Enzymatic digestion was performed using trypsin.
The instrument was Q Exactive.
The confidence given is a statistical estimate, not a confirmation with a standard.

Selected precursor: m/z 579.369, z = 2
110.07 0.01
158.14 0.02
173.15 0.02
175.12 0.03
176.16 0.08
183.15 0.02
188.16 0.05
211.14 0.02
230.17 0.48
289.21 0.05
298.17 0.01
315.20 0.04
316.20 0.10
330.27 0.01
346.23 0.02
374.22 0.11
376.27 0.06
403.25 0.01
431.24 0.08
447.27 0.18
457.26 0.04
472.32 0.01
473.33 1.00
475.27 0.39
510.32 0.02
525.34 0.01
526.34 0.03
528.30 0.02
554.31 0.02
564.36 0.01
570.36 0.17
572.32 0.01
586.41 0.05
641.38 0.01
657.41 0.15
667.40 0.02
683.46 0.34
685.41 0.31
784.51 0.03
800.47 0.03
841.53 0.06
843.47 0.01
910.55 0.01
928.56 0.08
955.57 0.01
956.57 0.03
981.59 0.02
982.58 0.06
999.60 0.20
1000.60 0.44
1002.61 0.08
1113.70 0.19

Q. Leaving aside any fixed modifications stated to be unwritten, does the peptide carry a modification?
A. Yes, namely a TMT 6/10/11-plex tag on the N-terminus and a TMT 6/10/11-plex tag on K7.

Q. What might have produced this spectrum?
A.
  [+229.1629]-SGTPLPK[+229.1629] 99%

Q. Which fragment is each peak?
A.
ion	m/z
int PL-CO	183.15
int PL	211.14
cleaved tag	230.17
a1	289.21
a2	346.23
b2	374.22
y1	376.27
a3	447.27
b3-H2O	457.26
y2	473.33
b3	475.27
b4-H2O	554.31
parent-H2O^2+	570.36
b4	572.32
y3	586.41
a5	657.41
b5-H2O	667.40
y4	683.46
b5	685.41
y5	784.51
y6	841.53

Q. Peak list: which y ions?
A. y1, y2, y3, y4, y5 and y6.

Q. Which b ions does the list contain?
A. b2, b3, b4 and b5.

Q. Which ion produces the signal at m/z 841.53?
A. It is y6 at m/z 841.53: the last 6 residues (GTPLPK), charge 1+.

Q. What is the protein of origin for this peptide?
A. HMG box domain-containing protein (NEMVEDRAFT_v1g185184, A7S3C7), residues 89 to 95.